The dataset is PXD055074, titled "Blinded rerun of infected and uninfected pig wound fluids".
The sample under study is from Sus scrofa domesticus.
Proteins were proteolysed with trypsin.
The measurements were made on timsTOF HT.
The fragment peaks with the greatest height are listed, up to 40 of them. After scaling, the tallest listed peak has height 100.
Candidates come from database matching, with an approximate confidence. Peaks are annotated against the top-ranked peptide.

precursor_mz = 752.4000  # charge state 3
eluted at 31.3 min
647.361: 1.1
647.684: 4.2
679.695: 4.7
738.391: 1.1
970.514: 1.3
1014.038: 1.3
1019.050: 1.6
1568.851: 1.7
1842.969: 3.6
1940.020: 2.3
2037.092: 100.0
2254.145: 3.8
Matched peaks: 679.695 y19+++, 970.514 y18++, 1019.050 y19++, 1568.851 b15, 1842.969 y17, 1940.020 y18, 2037.092 y19
Proposed peptide: AFPPPNVPGPRFPPPNFPGPR
How sure: 40%
Competing matches: none